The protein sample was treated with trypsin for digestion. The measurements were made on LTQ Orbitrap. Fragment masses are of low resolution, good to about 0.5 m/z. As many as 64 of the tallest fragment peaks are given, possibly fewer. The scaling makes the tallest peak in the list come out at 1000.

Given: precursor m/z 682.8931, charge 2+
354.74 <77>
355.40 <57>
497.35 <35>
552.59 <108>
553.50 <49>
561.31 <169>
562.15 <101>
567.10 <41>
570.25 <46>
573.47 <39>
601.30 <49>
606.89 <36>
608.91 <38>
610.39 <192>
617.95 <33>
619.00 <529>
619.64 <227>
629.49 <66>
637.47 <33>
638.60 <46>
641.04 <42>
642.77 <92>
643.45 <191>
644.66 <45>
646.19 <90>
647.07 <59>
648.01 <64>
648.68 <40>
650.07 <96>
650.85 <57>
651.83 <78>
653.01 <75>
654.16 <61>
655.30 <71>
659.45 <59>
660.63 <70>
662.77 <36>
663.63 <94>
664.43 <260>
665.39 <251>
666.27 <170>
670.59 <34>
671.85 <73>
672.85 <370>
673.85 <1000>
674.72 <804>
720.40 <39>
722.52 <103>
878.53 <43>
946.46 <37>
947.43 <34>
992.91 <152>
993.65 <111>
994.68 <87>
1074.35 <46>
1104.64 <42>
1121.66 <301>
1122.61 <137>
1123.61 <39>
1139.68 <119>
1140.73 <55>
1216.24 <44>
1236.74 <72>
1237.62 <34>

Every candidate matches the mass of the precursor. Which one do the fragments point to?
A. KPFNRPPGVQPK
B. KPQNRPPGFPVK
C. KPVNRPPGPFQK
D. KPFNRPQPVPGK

A, KPFNRPPGVQPK. Matched b and y ion counts: 12 for A, 5 for B, 5 for C and 9 for D.

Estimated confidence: 0.99
Fragment annotation:
y11++: 619.00
b5: 643.45
precursor-H2O++: 673.85
y7: 722.52
y8: 878.53
b9: 993.65
b9 M+1: 994.68
b10-NH3: 1104.64
b10: 1121.66
b10 M+1: 1122.61
y10: 1139.68
y10 M+1: 1140.73
y11: 1236.74
y11 M+1: 1237.62